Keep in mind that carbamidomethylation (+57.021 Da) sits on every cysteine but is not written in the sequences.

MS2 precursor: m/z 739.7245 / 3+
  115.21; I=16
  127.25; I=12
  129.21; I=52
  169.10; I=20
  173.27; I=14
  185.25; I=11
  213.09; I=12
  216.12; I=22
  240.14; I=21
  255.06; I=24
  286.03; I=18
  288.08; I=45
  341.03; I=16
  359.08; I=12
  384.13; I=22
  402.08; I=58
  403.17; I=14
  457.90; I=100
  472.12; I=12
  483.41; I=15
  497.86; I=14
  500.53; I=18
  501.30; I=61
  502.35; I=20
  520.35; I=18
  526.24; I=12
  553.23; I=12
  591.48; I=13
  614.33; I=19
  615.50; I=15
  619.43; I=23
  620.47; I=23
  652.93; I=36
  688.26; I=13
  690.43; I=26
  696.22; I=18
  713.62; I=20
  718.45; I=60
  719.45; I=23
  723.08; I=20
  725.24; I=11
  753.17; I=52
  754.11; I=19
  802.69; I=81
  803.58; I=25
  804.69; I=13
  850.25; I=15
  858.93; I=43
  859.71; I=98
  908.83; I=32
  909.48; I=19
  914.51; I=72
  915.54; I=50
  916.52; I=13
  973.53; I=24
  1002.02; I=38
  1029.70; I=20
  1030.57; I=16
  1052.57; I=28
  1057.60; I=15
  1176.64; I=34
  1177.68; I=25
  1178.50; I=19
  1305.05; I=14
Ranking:
- [+43.0058]-ATGEVLVAEKFDPVVNWATK	65%
Precursor neutral mass: 2216.152 Da
What each peak is:
b1: 115.21
y1-H2O: 129.21
b2: 216.12
b3-H2O: 255.06
b4-H2O: 384.13
b4: 402.08
b4 13C: 403.17
y8++: 457.90
b5: 501.30
b5 13C: 502.35
b6: 614.33
y5: 619.43
y11++: 652.93
y6: 718.45
y6 13C: 719.45
y13++: 753.17
y14++: 802.69
y15++: 858.93
y16++: 908.83
y8: 914.51
y8 13C: 915.54
y18++: 1002.02
y9: 1029.70
y9 13C: 1030.57
y10: 1176.64
y10 13C: 1177.68

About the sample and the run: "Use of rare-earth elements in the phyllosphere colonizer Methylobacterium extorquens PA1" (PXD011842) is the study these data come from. The sample was taken from Methylorubrum extorquens PA1. The digestion used trypsin. Data were collected with HCD fragmentation on Orbitrap Fusion. Fragment tolerance: 0.5 m/z.